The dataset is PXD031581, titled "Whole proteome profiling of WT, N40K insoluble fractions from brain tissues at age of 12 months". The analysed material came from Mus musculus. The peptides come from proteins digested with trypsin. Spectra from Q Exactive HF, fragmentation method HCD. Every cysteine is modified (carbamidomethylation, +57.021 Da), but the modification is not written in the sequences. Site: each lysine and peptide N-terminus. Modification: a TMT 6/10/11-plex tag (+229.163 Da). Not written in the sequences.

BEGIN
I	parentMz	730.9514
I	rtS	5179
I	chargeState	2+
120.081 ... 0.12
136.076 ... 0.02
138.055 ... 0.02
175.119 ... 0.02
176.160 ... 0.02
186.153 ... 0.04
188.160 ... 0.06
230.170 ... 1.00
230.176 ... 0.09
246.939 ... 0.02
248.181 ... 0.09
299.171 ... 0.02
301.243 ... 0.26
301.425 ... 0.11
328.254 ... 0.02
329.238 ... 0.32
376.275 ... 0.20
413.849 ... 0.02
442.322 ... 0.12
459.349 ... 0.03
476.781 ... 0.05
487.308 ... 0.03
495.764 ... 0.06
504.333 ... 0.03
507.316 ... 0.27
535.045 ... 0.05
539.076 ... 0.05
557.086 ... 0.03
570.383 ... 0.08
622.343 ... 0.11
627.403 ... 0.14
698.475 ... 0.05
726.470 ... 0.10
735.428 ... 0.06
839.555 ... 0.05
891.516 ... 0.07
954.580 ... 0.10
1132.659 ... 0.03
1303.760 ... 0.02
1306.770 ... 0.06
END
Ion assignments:
376.275  y1
507.316  y2
622.343  y3
735.428  y4
891.516  y6
1132.659  y8
329.238  b1
442.322  b2
570.383  b3
627.403  b4
726.470  b5
839.555  b6
954.580  b7
301.243  a1
698.475  a5
299.171  internal LQG
230.170  tag ion
Potential peptides:
* VLQGVIDMK, 0.99
PTMs: only the fixed ones; Molecular formula: C60[13C]8H119N13[15N]2O17S; Calculated monoisotopic mass: 1459.8838 Da; Share of listed intensity explained: 73%; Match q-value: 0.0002